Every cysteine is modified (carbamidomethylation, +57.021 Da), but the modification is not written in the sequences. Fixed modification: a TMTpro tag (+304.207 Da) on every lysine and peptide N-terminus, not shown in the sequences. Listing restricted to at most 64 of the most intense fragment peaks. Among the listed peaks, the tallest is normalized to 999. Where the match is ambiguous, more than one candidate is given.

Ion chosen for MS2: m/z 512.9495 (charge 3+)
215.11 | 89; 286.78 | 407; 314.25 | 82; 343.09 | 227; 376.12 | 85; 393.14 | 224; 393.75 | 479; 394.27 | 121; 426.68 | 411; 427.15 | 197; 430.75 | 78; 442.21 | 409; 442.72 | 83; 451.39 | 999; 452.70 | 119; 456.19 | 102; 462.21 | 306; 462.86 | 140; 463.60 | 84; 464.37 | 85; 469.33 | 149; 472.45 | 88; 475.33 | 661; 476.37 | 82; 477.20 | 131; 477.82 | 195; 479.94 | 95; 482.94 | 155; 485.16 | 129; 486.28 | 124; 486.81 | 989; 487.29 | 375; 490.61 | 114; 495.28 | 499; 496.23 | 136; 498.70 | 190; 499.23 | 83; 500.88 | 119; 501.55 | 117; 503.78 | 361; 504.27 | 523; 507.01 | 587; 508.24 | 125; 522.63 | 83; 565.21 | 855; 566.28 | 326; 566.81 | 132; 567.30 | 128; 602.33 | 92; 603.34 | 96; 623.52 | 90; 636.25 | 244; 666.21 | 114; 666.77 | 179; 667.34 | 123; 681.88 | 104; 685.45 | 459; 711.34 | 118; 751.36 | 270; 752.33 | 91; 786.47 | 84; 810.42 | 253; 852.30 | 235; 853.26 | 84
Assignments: b6^2+ 451.39, b7^2+ 486.81, y5 565.21, b2 475.33, precursor-18^3+ 507.01, b4 685.45, y8^2+ 426.68, b6-18^2+ 442.21, y5 M+1 566.28, y7 751.36, y6 636.25, y8 852.30, y3 393.14, y4 508.24, b11^2+ 681.88, y7 M+1 752.33, y7^2+ or y3-17 376.12, b5 786.47, y8 M+1 853.26, b2 M+1 476.37
Top candidate: GLPITDAGDFAR - high
Modified residues: only the fixed ones | Molecular formula: C62[13C]7H110N16[15N]2O21 | Intensity explained: 49% | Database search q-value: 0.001 | Species: Streptomyces formicae | Observed mass: 1535.827 Da | Order not shown by the fragments: G1-L2, P3-I4, F10-A11

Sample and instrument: The analysed material came from Streptomyces formicae. Recorded for this sample: material: whole-cell biomass; medium: SFM agar; time: 5 days growth. Enzyme used for proteolysis: trypsin. Precursors were fragmented using CID; instrument: Orbitrap Eclipse. Fragment masses are of low resolution, good to about 0.5 m/z.